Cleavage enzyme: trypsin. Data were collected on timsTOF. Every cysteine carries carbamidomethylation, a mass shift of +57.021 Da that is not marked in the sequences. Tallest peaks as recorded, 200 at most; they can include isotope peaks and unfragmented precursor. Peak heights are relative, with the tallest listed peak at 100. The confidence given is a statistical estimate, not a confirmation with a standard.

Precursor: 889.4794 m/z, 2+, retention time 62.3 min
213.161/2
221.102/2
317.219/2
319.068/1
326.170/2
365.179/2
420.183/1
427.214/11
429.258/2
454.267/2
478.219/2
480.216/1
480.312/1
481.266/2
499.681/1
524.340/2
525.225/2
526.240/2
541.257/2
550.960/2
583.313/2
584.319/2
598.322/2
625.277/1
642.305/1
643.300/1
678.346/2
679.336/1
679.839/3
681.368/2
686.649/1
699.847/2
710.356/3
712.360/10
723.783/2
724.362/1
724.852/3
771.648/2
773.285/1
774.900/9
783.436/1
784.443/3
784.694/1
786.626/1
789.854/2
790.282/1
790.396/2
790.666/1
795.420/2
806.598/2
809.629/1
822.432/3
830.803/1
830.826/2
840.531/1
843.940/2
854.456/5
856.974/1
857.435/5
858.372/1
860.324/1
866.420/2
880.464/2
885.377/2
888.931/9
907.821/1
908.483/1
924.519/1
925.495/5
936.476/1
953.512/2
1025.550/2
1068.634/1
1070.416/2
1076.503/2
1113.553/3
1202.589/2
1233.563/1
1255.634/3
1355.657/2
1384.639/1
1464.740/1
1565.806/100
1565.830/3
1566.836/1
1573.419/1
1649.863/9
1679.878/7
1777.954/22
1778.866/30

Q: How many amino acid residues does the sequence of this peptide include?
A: The peptide is 16 residues long.

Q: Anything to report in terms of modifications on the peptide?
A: No, nothing to report.

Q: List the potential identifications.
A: VIPLTDNTVIEEHLGK
How sure: high

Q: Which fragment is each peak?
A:
m/z 1565.806: y14
m/z 1777.954: parent
m/z 427.214: int. PLTD
m/z 712.360: y6
m/z 774.900: y14-NH3++
m/z 854.456: b8
m/z 1355.657: y12
m/z 213.161: b2
m/z 454.267: y4
m/z 678.346: y12++
m/z 880.464: parent-H2O++
m/z 1025.550: y9
m/z 541.257: int. PLTDN
m/z 524.340: b5
m/z 317.219: y3
m/z 953.512: b9
m/z 583.313: y5
m/z 924.519: y8
m/z 642.305: int. PLTDNT

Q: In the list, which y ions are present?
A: y3, y4, y5, y6, y8, y9, y12 and y14.